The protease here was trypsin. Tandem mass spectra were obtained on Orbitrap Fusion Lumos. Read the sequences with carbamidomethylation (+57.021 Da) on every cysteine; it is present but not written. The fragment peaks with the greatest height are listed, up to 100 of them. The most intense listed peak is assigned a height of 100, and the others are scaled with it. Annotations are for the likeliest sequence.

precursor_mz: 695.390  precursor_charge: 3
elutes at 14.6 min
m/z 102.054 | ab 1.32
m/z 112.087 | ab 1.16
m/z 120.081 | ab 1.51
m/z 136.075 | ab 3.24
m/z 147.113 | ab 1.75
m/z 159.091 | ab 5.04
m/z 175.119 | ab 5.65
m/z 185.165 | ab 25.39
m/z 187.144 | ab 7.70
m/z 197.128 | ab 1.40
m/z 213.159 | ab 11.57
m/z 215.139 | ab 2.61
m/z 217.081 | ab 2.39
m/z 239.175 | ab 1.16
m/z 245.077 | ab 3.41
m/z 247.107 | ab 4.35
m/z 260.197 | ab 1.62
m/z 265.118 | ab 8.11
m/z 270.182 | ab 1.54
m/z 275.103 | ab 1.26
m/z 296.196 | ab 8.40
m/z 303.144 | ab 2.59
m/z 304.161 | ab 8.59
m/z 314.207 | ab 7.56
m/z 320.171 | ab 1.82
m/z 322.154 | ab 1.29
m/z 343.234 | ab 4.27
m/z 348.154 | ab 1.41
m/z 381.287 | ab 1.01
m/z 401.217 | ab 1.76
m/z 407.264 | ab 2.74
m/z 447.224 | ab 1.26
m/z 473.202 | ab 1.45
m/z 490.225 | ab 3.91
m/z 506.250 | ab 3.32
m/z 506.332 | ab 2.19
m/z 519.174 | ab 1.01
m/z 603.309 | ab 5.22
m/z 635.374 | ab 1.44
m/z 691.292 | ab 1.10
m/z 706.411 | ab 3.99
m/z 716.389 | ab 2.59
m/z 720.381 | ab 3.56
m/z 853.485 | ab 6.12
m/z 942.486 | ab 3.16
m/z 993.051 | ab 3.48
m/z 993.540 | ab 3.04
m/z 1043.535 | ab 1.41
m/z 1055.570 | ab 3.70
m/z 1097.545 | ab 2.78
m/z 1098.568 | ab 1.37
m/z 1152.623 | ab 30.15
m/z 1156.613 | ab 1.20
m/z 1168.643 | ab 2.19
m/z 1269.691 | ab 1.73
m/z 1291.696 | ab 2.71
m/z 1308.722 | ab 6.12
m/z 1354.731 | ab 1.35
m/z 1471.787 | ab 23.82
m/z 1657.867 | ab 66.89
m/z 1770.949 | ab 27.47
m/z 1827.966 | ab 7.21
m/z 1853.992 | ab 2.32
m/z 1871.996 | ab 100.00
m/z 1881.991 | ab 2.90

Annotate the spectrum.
{"Imm-E": 102.054, "Imm-R-NH3": 112.087, "Imm-Y": 136.075, "Imm-W": 159.091, "y1": 175.119, "a2": 185.165, "int IT-CO": 187.144, "int IT-H2O": 197.128, "b2": 213.159, "int IT": 215.139, "b3-H2O": 296.196, "y2": 304.161, "b3": 314.207, "int YR": 320.171, "int TLW": 401.217, "y4-NH3": 473.202, "y4": 490.225, "int WYR": 506.250, "y5": 603.309, "y6": 716.389, "y16(2+)": 993.051, "y9": 1055.570, "y10": 1152.623, "y11-NH3": 1291.696, "y11": 1308.722, "y12": 1471.787, "y13": 1657.867, "y14": 1770.949, "y15-H2O": 1853.992, "y15": 1871.996}

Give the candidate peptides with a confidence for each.
VITLWYRPPELLLGEER
Probability correct: 0.99